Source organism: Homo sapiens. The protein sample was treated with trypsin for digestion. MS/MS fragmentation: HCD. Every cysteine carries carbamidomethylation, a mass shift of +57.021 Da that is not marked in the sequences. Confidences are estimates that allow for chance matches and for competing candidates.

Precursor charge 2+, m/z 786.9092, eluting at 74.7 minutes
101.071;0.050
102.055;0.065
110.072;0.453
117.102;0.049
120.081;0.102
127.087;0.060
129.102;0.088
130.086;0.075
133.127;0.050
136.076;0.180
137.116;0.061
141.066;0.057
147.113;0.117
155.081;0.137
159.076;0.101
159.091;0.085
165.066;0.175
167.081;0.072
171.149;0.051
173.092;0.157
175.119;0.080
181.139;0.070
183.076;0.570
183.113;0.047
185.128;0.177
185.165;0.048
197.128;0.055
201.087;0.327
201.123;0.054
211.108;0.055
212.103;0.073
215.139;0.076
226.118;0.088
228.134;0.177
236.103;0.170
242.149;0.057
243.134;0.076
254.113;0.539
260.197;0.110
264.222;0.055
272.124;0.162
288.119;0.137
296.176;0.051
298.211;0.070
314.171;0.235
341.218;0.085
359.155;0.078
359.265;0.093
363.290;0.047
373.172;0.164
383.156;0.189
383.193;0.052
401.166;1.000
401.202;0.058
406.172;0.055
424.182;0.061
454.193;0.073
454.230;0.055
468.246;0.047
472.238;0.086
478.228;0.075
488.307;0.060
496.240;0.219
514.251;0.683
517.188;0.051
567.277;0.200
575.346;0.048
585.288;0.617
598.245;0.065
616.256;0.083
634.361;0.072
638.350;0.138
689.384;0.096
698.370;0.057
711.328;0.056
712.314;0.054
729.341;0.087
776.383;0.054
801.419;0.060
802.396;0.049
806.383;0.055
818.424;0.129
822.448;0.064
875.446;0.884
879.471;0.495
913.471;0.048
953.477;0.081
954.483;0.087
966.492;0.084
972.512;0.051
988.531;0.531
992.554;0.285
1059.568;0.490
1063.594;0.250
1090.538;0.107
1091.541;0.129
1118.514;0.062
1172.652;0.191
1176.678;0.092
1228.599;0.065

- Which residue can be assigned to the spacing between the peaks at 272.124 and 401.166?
  For a gap of 129.042, the match is glutamate (E), with residue mass 129.043.

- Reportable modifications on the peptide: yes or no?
  Yes. The peptide carries the following: acetylation on the N-terminus.

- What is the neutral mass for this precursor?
  Result 1571.804 Da; calc: (m/z − 1.00728) × 2.

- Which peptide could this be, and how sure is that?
  [+42.0106]-ASAELALGENSEVLK, near certain

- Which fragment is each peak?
  147.11: y1 +K, 260.20: y2 +L, 359.27: y3 +V, 488.31: y4 +E, 689.38: y6 +NS, 818.42: y7 +E, 875.45: y8 +G, 988.53: y9 +L, 1059.57: y10 +A, 1172.65: y11 +L, 201.09: b2 +[+42.0106]-AS, 272.12: b3 +A, 401.17: b4 +E, 514.25: b5 +L, 585.29: b6 +A, 698.37: b7 +L, 129.10: y1-H2O, 130.09: y1-NH3, 401.20: y7-NH3++, 183.08: b2-H2O, 254.11: b3-H2O, 383.16: b4-H2O, 496.24: b5-H2O, 567.28: b6-H2O, 173.09: a2, 373.17: a4, 141.07: internal-SA-H2O, 159.08: internal-SA, 185.13: internal-LA, 215.14: internal-EL-CO, 242.15: internal-ALG, 243.13: internal-EL, 288.12: internal-SAE, 298.21: internal-LAL, 314.17: internal-AEL, 102.06: immonium E

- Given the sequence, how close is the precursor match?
  Against the calculated m/z of 786.9094, the error is -0.3 ppm.

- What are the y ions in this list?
  y1, y2, y3, y4, y6, y7, y8, y9, y10 and y11.

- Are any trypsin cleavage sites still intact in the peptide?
  Zero.

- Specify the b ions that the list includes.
  b2, b3, b4, b5, b6 and b7.